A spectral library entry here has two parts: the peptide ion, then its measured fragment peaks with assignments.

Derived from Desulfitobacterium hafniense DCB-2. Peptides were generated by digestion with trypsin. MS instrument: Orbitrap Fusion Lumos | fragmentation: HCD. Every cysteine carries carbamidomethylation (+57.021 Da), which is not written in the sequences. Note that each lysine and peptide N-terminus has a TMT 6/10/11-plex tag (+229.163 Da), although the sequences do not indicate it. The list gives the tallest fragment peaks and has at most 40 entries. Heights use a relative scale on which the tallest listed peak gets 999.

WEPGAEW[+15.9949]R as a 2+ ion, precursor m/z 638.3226
155.082 / 107 [internal PG], 158.061 / 97, 158.093 / 198 [y1-NH3+], 173.150 / 92, 175.087 / 547, 175.120 / 465 [y1+], 178.254 / 133, 188.160 / 80, 209.093 / 79, 226.119 / 169 [internal PGA],
230.171 / 999 [cleaved tag], 245.104 / 106, 286.120 / 124, 309.157 / 119, 314.115 / 119, 317.162 / 85, 342.157 / 118, 355.163 / 190 [internal EPGA], 360.168 / 260 [y2-NH3+], 377.195 / 634 [y2+],
388.256 / 201 [a1+], 416.251 / 325 [b1+], 517.300 / 221 [a2+], 545.294 / 657 [b2+], 557.237 / 90 [internal PGAEW[+15.9949]], 671.317 / 126, 699.369 / 250 [b4+], 714.323 / 237 [y6-NH3+], 731.349 / 999 [y6+], 742.411 / 207 [a5+],
770.406 / 250 [b5+], 860.392 / 135 [y7+], 871.454 / 149 [a6+], 899.449 / 303 [b6+], 1046.471 / 158, 1100.483 / 92, 1103.492 / 88, 1117.508 / 342, 1118.508 / 405, 1120.518 / 325
Confidence in the match: fairly high, 90%